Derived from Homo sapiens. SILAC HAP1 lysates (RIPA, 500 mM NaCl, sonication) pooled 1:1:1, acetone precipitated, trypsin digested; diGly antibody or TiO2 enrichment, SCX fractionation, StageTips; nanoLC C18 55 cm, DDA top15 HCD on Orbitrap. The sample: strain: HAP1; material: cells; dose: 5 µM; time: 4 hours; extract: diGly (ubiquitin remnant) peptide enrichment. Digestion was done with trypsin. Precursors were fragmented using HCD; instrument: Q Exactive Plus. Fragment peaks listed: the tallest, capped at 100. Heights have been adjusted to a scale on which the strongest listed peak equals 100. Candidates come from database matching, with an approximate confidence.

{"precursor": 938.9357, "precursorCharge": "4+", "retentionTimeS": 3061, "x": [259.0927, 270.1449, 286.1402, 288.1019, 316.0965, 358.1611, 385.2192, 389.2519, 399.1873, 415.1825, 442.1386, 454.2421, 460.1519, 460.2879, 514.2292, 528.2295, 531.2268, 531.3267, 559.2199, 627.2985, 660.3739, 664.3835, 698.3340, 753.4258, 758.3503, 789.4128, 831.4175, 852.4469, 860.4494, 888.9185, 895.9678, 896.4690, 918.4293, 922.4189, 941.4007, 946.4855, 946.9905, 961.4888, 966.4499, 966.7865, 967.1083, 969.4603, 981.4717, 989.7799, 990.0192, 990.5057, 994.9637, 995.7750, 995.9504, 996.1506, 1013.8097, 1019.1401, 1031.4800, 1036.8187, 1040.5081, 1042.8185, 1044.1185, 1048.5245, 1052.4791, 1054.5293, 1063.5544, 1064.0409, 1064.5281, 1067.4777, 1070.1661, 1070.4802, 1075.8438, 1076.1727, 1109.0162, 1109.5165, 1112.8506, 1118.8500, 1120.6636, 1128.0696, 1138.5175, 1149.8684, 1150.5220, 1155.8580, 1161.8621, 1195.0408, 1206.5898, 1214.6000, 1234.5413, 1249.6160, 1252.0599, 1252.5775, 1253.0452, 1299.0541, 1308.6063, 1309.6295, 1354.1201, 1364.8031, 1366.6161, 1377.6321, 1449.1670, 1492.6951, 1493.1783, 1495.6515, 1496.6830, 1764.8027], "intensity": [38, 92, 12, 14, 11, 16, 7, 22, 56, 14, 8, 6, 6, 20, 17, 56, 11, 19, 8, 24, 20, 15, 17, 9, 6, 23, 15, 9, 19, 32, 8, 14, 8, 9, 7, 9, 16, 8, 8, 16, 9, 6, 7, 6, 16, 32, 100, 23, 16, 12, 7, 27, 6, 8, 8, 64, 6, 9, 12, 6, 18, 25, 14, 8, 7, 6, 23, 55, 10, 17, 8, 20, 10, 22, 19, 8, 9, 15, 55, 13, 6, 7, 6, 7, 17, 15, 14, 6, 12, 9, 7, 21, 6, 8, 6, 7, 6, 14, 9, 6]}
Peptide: [Acetyl]-AGVEEVAASGSHLNGDLDPDDREEGAASTAEEAAK[GG]K (confidence 95%)
Modifications: acetylation on the N-terminus and a diglycine remnant of ubiquitin on K35; Calculated monoisotopic mass: 3751.7045 Da; Explained intensity: 61%; Backbone bonds with an ion: 24 of 35; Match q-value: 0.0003; Source protein: Methionine aminopeptidase 2 (METAP2, P50579); Protein positions: 2-37; Protein's organism: Homo sapiens; Observed mass: 3751.714 Da; Order taken from the database: A1-V3, G10-S11, G15-D16, P19-D20, R22-A27, K35-K36
Matched peaks: 259.0927 [EE internal]; 270.1449 [b3]; 286.1402 [GVE internal]; 358.1611 [VEE internal]; 385.2192 [AAK[GG] internal]; 389.2519 [y2]; 399.1873 [b4]; 415.1825 [GVEE internal]; 460.2879 [y3]; 528.2295 [b5]; 531.3267 [y4]; 627.2985 [b6]; 660.3739 [y5]; 698.3340 [b7]; 789.4128 [y6]; 831.4175 [y15++]; 860.4494 [y7]; 888.9185 [y16++]; 918.4293 [y25+++]; 922.4189 [b19-H2O++]; 961.4888 [y8]; 966.4499 [y27+++]; 966.7865 [y27+++ isotope]; 994.9637 [y18++]; 1019.1401 [y29+++]; 1042.8185 [y30+++]; 1048.5245 [y9]; 1052.4791 [y19++]; 1075.8438 [y31+++]; 1076.1727 [y31+++ isotope]; 1109.0162 [y20++]; 1109.5165 [y20++ isotope]; 1118.8500 [y32+++]; 1161.8621 [y33+++]; 1195.0408 [y22++]; 1252.0599 [y23++]; 1308.6063 [y24++]; 1449.1670 [y27++]; 1492.6951 [y28++]; 1764.8027 [b18]